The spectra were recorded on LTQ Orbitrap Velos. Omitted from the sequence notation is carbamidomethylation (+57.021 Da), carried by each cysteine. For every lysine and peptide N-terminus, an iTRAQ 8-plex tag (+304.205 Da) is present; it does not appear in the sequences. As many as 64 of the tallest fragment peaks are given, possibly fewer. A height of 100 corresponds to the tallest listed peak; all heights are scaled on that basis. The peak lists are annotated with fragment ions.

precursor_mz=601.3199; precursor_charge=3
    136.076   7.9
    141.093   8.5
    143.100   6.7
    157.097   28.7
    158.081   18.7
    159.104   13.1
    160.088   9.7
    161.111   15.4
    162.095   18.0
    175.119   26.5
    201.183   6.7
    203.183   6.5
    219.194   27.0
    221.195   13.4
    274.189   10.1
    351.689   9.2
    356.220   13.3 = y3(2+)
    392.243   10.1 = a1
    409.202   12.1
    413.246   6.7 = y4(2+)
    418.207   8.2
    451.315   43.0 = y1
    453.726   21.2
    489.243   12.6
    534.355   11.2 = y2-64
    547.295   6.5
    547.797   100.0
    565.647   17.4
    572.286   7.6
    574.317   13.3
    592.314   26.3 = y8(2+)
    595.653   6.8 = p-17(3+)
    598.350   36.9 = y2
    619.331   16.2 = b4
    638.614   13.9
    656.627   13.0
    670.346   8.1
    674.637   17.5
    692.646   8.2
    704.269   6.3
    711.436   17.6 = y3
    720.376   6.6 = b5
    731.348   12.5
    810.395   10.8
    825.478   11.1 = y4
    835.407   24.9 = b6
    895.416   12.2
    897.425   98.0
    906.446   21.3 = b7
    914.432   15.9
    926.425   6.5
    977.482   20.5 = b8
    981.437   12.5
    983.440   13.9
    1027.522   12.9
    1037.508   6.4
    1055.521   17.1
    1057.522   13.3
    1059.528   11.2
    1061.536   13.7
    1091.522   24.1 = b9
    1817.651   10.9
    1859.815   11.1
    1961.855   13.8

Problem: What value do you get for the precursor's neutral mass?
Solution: Evaluating 3 × (m/z − 1.00728) gives 1800.938 Da.

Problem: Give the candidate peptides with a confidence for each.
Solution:
1) DAGATDAANLM(ox)K (almost certain)

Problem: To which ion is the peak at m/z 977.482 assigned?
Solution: The identity of the m/z 977.482 peak is b8: the first 8 residues (DAGATDAA), charge 1+.